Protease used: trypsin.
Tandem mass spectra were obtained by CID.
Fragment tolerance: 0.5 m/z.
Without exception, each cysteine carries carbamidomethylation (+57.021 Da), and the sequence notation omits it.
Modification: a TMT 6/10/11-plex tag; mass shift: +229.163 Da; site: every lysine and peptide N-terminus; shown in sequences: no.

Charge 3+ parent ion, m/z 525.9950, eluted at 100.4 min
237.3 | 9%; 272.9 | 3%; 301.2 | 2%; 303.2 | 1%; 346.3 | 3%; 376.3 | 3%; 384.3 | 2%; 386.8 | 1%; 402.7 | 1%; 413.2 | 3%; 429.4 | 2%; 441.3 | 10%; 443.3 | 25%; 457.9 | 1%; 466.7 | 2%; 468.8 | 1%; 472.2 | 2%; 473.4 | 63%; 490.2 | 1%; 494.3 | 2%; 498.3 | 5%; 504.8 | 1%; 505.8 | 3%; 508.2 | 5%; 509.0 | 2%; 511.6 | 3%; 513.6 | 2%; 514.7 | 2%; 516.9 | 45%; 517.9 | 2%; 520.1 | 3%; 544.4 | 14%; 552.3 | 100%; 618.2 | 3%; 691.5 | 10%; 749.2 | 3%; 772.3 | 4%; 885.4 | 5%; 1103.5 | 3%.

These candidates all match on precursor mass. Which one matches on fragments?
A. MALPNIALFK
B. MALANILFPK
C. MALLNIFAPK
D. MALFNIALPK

Answer: C
Matched b and y fragment ions: 1 for A, 4 for B, 11 for C and 4 for D.

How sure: 0.99
Peak labels: b(8)++ = 552.3 | y(2) = 473.4 | b(6)++ = 443.3 | y(3) = 544.4 | y(4) = 691.5 | y(2)++ = 237.3 | b(6) = 885.4 | b(5) = 772.3 | y(3)++ = 272.9 | p-H2O+++ = 520.1 | y(4)++ = 346.3 | y(1) = 376.3 | b(8) = 1103.5